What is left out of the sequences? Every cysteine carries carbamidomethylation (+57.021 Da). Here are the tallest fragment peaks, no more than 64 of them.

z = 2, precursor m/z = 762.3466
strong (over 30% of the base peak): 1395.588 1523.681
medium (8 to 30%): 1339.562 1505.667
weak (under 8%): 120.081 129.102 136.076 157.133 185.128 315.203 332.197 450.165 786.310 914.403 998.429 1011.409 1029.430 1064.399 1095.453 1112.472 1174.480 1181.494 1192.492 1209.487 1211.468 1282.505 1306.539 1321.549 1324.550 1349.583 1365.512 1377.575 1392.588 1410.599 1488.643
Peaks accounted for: immonium F (120.081), y_1-18 (129.102), immonium Y (136.076), a_2 (157.133), b_2 (185.128), y_3 (315.203), b_3 (332.197), y_9 (1029.430), b_9 (1095.453), y_10-18 (1174.480), a_10 (1181.494), y_10 (1192.492), b_10 (1209.487), b_11 (1306.539), y_11-18 (1321.549), y_11 (1339.562), a_12 (1349.583), b_12 (1377.575), y_12-18 (1392.588), y_12 (1410.599), p (1523.681)
Best match: LAFYDYIGNNPAK with a calcium ion in place of two protons (+37.947 Da); the site is not settled (confidence 90%)
Protein match: Photosystem II CP47 reaction center protein (psbB, Q3C1K3)
Precursor neutral mass: 1522.679 Da

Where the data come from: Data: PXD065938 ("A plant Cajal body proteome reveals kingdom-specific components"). The sample comes from Nicotiana benthamiana. Recorded for this sample: material: leaf nuclear fractions and isolated Cajal bodies; extract: fluorescence-activated sorted nuclei and particles, crosslink reversed; method: label-free, Orbitrap Exploris 480, top20 HCD; pooled peak list. Digestion: trypsin. Note that fragments of known charge are reported as if singly charged.